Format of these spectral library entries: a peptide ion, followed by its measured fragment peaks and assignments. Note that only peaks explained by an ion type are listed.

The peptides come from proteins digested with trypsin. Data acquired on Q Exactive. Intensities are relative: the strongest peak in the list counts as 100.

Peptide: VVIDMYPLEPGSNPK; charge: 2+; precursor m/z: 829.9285
m/z=938.491 i=100 assignment=y9, m/z=599.313 i=85 assignment=y6, m/z=199.143 i=52 assignment=b2, m/z=171.148 i=39 assignment=a2, m/z=129.102 i=34 assignment=y1-H2O, m/z=1101.553 i=23 assignment=y10, m/z=427.254 i=21 assignment=b4, m/z=410.137 i=13 assignment=int(DMY)
m/z=136.075 i=10 assignment=Y immonium, m/z=459.225 i=10 assignment=int(VIDM), m/z=360.158 i=9 assignment=int(IDM), m/z=104.053 i=9 assignment=M immonium, m/z=582.289 i=8 assignment=y6-NH3, m/z=356.156 i=8 assignment=int(PGSN), m/z=229.118 i=7 assignment=int(ID), m/z=1347.623 i=7 assignment=y12
m/z=581.299 i=7 assignment=y6-H2O, m/z=558.293 i=6 assignment=b5, m/z=1232.592 i=5 assignment=y11, m/z=728.357 i=4 assignment=y7, m/z=183.148 i=4 assignment=int(PL-CO), m/z=340.186 i=4 assignment=int(PLE), m/z=841.442 i=4 assignment=y8, m/z=211.144 i=4 assignment=int(PL)
m/z=1460.691 i=4 assignment=y13, m/z=920.481 i=4 assignment=y9-H2O, m/z=244.165 i=4 assignment=y2, m/z=328.186 i=3 assignment=int(VID), m/z=358.208 i=3 assignment=y3, m/z=921.472 i=3 assignment=y9-NH3, m/z=201.123 i=3 assignment=int(ID-CO), m/z=213.159 i=3 assignment=int(VI)
m/z=523.222 i=3 assignment=int(IDMY), m/z=147.112 i=3 assignment=y1, m/z=469.749 i=3 assignment=y9^2, m/z=823.436 i=3 assignment=y8-H2O, m/z=530.298 i=3 assignment=a5, m/z=247.074 i=3 assignment=int(DM), m/z=503.247 i=2 assignment=int(YPLE), m/z=1083.550 i=2 assignment=y10-H2O
m/z=185.163 i=2 assignment=int(VI-CO), m/z=710.349 i=2 assignment=y7-H2O
Posterior probability: 0.99

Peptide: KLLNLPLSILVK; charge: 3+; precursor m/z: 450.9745
m/z=582.396 i=100 assignment=b5, m/z=559.380 i=79 assignment=y5, m/z=129.102 i=54 assignment=y1-H2O, m/z=147.112 i=53 assignment=y1, m/z=565.370 i=46 assignment=b5-NH3, m/z=469.310 i=44 assignment=b4, m/z=769.518 i=33 assignment=y7, m/z=672.466 i=29 assignment=y6
m/z=524.341 i=26 assignment=int(PLSIL), m/z=130.086 i=25 assignment=y1-NH3, m/z=411.258 i=24 assignment=int(LPLS), m/z=359.265 i=23 assignment=y3, m/z=554.400 i=19 assignment=a5, m/z=246.181 i=16 assignment=y2, m/z=314.208 i=15 assignment=int(LSI), m/z=413.276 i=14 assignment=int(SILV)
m/z=385.262 i=13 assignment=y7^2, m/z=341.218 i=11 assignment=int(LLN), m/z=623.414 i=10 assignment=int(PLSILV), m/z=472.348 i=10 assignment=y4, m/z=427.290 i=7 assignment=int(LSIL), m/z=224.176 i=5 assignment=b2-H2O, m/z=101.108 i=5 assignment=a1, m/z=564.384 i=5 assignment=b5-H2O
m/z=355.273 i=5 assignment=b3, m/z=296.198 i=5 assignment=int(LSI-H2O)
Posterior probability: 0.99

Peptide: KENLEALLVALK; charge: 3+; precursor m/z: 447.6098
m/z=543.384 i=100 assignment=y5, m/z=430.301 i=94 assignment=y4, m/z=102.055 i=77 assignment=E immonium, m/z=147.112 i=64 assignment=y1, m/z=129.102 i=55 assignment=y1-H2O, m/z=485.269 i=44 assignment=b4, m/z=685.349 i=36 assignment=b6, m/z=614.312 i=35 assignment=b5
m/z=331.233 i=26 assignment=y3, m/z=130.086 i=25 assignment=y1-NH3, m/z=656.469 i=21 assignment=y6, m/z=798.432 i=18 assignment=b7, m/z=372.187 i=18 assignment=b3, m/z=260.197 i=16 assignment=y2, m/z=727.508 i=16 assignment=y7, m/z=468.242 i=16 assignment=b4-NH3
m/z=397.280 i=14 assignment=int(ALLV), m/z=596.302 i=9 assignment=b5-H2O, m/z=284.196 i=8 assignment=int(LVA), m/z=457.273 i=8 assignment=a4, m/z=668.323 i=8 assignment=b6-NH3, m/z=667.343 i=8 assignment=b6-H2O, m/z=357.177 i=7 assignment=int(ENL), m/z=657.353 i=7 assignment=a6
m/z=597.284 i=7 assignment=b5-NH3, m/z=428.211 i=6 assignment=int(NLEA), m/z=355.162 i=5 assignment=b3-NH3, m/z=467.258 i=5 assignment=b4-H2O, m/z=586.319 i=5 assignment=a5
Posterior probability: 0.99

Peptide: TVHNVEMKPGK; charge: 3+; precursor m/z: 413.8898
m/z=173.128 i=100 assignment=a2, m/z=129.102 i=80 assignment=y1-H2O, m/z=110.071 i=67 assignment=H immonium, m/z=147.112 i=18 assignment=y1, m/z=204.133 i=16 assignment=y2, m/z=520.270 i=15 assignment=y9^2, m/z=560.320 i=14 assignment=y5, m/z=301.187 i=14 assignment=y3
m/z=102.055 i=13 assignment=E immonium, m/z=186.123 i=12 assignment=y2-H2O, m/z=201.122 i=12 assignment=b2, m/z=480.217 i=12 assignment=int(HNVE), m/z=130.086 i=12 assignment=y1-NH3, m/z=452.223 i=11 assignment=b4, m/z=429.281 i=11 assignment=y4, m/z=104.053 i=10 assignment=M immonium
m/z=252.109 i=10 assignment=int(HN), m/z=551.292 i=9 assignment=b5, m/z=902.470 i=8 assignment=y8, m/z=338.183 i=5 assignment=b3, m/z=351.177 i=5 assignment=int(VHN), m/z=214.118 i=5 assignment=int(NV), m/z=237.135 i=5 assignment=int(VH), m/z=689.364 i=4 assignment=y6
m/z=533.282 i=4 assignment=b5-H2O, m/z=474.197 i=4 assignment=int(NVEM), m/z=680.336 i=3 assignment=b6, m/z=155.081 i=3 assignment=int(PG), m/z=788.435 i=3 assignment=y7, m/z=411.270 i=3 assignment=y4-H2O, m/z=885.445 i=3 assignment=y8-NH3, m/z=343.161 i=3 assignment=int(NVE)
m/z=434.213 i=3 assignment=b4-H2O, m/z=260.142 i=2 assignment=int(MK)
Posterior probability: 0.99